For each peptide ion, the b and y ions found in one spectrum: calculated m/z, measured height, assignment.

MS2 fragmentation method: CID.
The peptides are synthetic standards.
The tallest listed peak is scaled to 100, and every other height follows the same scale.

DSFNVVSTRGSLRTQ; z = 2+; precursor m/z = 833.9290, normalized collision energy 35
464.178;2.0 [b(4)]
563.246;3.0 [b(5)]
602.344;2.0 [y(11)++]
661.363;6.0 [y(6)]
662.314;3.0 [b(6)]
710.371;9.0 [b(13)++]
732.900;2.0 [y(13)++]
760.894;4.0 [b(14)++]
776.416;100.0 [y(14)++]
817.464;2.0 [y(7)]
1006.495;4.0 [b(9)]
1263.633;1.0 [b(12)]

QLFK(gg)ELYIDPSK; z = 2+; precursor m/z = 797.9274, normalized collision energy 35
234.145;3.0 [y(2)]
242.150;2.0 [b(2)]
331.198;100.0 [y(3)]
361.690;2.0 [y(6)++]
389.218;5.0 [b(3)]
418.232;17.0 [y(7)++]
437.245;1.0 [b(6)++]
446.225;85.0 [y(4)]
482.753;2.0 [y(8)++]
518.777;2.0 [b(7)++]
559.309;34.0 [y(5)]
575.319;10.0 [b(8)++]
603.822;19.0 [y(9)++]
631.356;9.0 [b(4)]
632.832;10.0 [b(9)++]
677.356;64.0 [y(10)++]
681.359;4.0 [b(10)++]
722.372;76.0 [y(6)]
724.875;11.0 [b(11)++]
733.898;11.0 [y(11)++]
760.399;8.0 [b(5)]
835.456;31.0 [y(7)]
873.483;8.0 [b(6)]
964.499;52.0 [y(8)]
1036.546;24.0 [b(7)]
1149.630;25.0 [b(8)]
1206.636;8.0 [y(9)]
1264.657;23.0 [b(9)]
1353.705;10.0 [y(10)]
1448.742;3.0 [b(11)]

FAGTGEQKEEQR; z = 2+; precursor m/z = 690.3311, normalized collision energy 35
219.113;5.0 [b(2)]
276.134;2.0 [b(3)]
303.178;44.0 [y(2)]
377.182;3.0 [b(4)]
432.220;21.0 [y(3)]
434.203;1.0 [b(5)]
473.733;2.0 [y(7)++]
502.244;6.0 [y(8)++]
539.246;1.0 [b(10)++]
552.768;23.0 [y(9)++]
561.263;34.0 [y(4)]
563.246;7.0 [b(6)]
581.278;100.0 [y(10)++]
603.275;1.0 [b(11)++]
616.797;40.0 [y(11)++]
817.416;32.0 [y(6)]
819.400;7.0 [b(8)]
946.459;13.0 [y(7)]
948.442;13.0 [b(9)]
1003.480;40.0 [y(8)]
1077.485;35.0 [b(10)]
1104.528;5.0 [y(9)]
1161.549;13.0 [y(10)]
1205.543;7.0 [b(11)]
1232.587;2.0 [y(11)]

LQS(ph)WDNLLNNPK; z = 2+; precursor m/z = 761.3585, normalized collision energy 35
242.150;28.0 [b(2)]
244.166;28.0 [y(2)]
349.713;3.0 [y(6)++]
358.208;53.0 [y(3)]
409.148;14.0 [b(3)]
472.251;79.0 [y(4)]
557.288;11.0 [y(9)++]
585.336;100.0 [y(5)]
595.228;6.0 [b(4)]
640.787;6.0 [y(10)++]
698.420;51.0 [y(6)]
704.816;48.0 [y(11)++]
710.255;43.0 [b(5)]
812.462;68.0 [y(7)]
824.297;19.0 [b(6)]
927.489;94.0 [y(8)]
937.382;28.0 [b(7)]
1050.466;8.0 [b(8)]
1113.569;52.0 [y(9)]
1164.509;15.0 [b(9)]
1278.551;29.0 [b(10)]
1280.567;89.0 [y(10)]
1375.604;4.0 [b(11)]

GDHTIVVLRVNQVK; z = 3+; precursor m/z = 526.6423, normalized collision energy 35
246.181;4.9 [y(2)]
310.115;12.2 [b(3)]
411.162;9.8 [b(4)]
418.237;2.4 [b(8)++]
428.772;2.4 [y(7)++]
478.306;60.9 [y(8)++]
488.283;7.3 [y(4)]
496.288;9.8 [b(9)++]
527.840;2.4 [y(9)++]
584.382;48.8 [y(10)++]
587.351;7.3 [y(5)]
602.844;12.2 [b(11)++]
623.315;4.9 [b(6)]
634.906;100.0 [y(11)++]
666.873;19.5 [b(12)++]
703.436;19.5 [y(12)++]
716.407;26.8 [b(13)++]
722.383;2.4 [b(7)]
835.467;7.3 [b(8)]
955.605;14.6 [y(8)]